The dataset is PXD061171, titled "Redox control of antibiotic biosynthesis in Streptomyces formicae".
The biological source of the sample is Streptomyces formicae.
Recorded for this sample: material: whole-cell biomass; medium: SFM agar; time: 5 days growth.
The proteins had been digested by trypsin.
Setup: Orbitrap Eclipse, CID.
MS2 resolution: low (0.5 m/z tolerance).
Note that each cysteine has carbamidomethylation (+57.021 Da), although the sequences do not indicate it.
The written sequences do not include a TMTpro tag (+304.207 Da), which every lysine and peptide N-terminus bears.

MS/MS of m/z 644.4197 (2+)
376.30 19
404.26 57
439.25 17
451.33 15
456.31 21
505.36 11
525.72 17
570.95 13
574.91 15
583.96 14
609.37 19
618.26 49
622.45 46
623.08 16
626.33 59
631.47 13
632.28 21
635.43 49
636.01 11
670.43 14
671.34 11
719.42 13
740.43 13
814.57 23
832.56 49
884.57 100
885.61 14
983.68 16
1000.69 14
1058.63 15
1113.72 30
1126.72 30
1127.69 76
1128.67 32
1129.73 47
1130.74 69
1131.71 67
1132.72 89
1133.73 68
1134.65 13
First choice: VTLTLPAIR
Confidence in the match: 99%
Alternatives: none
Modifications: only the fixed ones; Chemical formula: C53[13C]7H107N13[15N]2O15; Mass error: +0.1 ppm; Matched intensity: 34%; Cleavages seen: 7 of 8; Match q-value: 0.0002; Protein's organism: Streptomyces formicae; Precursor neutral mass: 1286.825 Da; Order not shown by the fragments: P6-A7
Fragment matches: 376.30 -> a1, 404.26 -> b1, 439.25 -> y4-NH3, 456.31 -> y4, 505.36 -> b2, 635.43 -> prec-H2O²⁺, 670.43 -> y6, 719.42 -> b4, 814.57 -> b5-H2O, 832.56 -> b5, 884.57 -> y8, 885.61 -> y8+i, 1000.69 -> b7, 1113.72 -> b8